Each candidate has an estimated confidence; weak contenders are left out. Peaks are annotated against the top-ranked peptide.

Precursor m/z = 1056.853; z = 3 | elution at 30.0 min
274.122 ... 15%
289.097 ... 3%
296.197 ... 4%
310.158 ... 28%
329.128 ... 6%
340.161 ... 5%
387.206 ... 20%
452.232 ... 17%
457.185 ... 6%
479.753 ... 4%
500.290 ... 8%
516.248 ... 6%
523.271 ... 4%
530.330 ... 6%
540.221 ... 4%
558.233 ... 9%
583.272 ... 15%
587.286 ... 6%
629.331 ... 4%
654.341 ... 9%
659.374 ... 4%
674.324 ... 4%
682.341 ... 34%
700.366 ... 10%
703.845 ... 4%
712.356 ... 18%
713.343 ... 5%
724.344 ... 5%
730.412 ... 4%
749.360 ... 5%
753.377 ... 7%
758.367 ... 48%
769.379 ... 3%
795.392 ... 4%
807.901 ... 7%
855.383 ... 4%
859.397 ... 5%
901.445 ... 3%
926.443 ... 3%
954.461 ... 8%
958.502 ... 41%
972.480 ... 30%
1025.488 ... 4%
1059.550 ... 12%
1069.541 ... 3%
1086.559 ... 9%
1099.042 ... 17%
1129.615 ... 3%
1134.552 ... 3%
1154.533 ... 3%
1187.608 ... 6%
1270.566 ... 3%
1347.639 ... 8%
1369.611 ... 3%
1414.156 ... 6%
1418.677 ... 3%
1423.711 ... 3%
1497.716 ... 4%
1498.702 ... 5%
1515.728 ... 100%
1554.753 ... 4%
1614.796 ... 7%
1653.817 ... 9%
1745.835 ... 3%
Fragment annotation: 274.122 is b(2), 289.097 is int(C[+57.0215]Q), 329.128 is int(PAC[+57.0215]), 387.206 is b(3), 452.232 is int(PK[+226.0776]), 457.185 is int(PAC[+57.0215]Q), 479.753 is y(9)²⁺, 500.290 is b(4), 516.248 is int(C[+57.0215]LIE), 523.271 is int(APK[+226.0776]), 530.330 is y(5), 558.233 is int(PAC[+57.0215]QT), 583.272 is int(PK[+226.0776]M), 629.331 is b(5), 659.374 is y(6), 674.324 is y(12)²⁺, 682.341 is int(PK[+226.0776]MV), 700.366 is b(6), 703.845 is b(11)-NH3²⁺, 712.356 is b(11)²⁺, 730.412 is y(7), 749.360 is y(14)-H2O²⁺, 758.367 is y(14)²⁺, 807.901 is y(15)²⁺, 901.445 is b(8), 958.502 is y(9), 972.480 is b(9), 1059.550 is y(10), 1069.541 is b(10), 1099.042 is y(18)²⁺, 1134.552 is y(19)²⁺, 1187.608 is y(11), 1347.639 is y(12), 1418.677 is y(13), 1423.711 is b(11), 1497.716 is y(14)-H2O, 1498.702 is y(14)-NH3, 1515.728 is y(14), 1554.753 is b(12), 1614.796 is y(15), 1653.817 is b(13), 1745.835 is y(16)
Candidates, best first:
- IC[+57.0215]LIEASNAPK[+226.0776]MVPAC[+57.0215]QTPMAEGQVVK - 90%
Monoisotopic mass: 3167.5310 Da
Explained intensity: 80%
Cleavages seen: 19 of 26
Measured neutral mass: 3167.537 Da
Stretches of unproven order: I1-C2, S7-N8, P19-M20, G23-K27

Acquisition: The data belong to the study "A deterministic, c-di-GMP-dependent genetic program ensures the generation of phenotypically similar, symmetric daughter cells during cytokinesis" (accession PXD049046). Species of origin: Myxococcus xanthus. Conditions of this sample: material: cells; treatment: biotin 100 µM and cephalexin 35 µg/ml; time: 4 h; medium: 1% CTT liquid medium; extract: streptavidin enrichment of biotinylated proteins, on-bead tryptic digest. Proteins were cut into peptides with trypsin. Fragmentation: HCD; instrument: Orbitrap Exploris 480.